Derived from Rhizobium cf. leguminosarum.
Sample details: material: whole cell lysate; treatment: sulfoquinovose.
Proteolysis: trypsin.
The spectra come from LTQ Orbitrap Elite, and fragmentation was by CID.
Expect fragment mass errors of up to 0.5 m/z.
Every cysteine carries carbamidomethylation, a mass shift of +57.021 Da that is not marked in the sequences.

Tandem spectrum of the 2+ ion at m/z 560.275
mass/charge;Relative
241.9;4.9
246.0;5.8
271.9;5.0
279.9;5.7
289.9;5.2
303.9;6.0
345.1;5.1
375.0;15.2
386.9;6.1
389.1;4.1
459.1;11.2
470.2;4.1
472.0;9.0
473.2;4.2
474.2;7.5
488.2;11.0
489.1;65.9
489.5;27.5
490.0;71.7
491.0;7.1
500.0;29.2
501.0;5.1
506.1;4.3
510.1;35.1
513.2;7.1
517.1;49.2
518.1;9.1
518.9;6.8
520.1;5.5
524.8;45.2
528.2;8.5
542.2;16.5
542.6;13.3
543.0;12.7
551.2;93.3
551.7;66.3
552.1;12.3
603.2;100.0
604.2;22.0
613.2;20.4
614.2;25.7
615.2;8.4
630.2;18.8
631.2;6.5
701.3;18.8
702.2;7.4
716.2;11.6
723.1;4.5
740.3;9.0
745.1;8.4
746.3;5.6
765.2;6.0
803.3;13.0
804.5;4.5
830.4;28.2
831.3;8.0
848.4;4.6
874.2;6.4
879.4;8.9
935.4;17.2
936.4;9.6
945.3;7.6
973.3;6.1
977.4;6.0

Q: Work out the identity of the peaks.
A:
603.2 → y5
551.2 → precursor-H2O 2+
490.0 → y4
489.1 → y8 2+
517.1 → b5
524.8 → y9 2+
500.0 → b5-NH3
830.4 → y7
604.2 → y5 isotope
613.2 → b6-NH3
630.2 → b6
375.0 → y3
716.2 → y6
518.1 → b5 isotope
472.0 → y4-H2O
745.1 → b7
831.3 → y7 isotope
945.3 → b9
491.0 → y4 isotope
631.2 → b6 isotope
386.9 → b4-NH3
303.9 → y2
977.4 → y8
289.9 → b3
501.0 → b5-NH3 isotope
271.9 → b3-H2O

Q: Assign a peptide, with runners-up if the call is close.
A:
1. AAM[Oxidation]NLIDAER (confidence 0.99)

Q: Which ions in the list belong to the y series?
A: y2, y3, y4, y5, y6, y7, y8 and y9.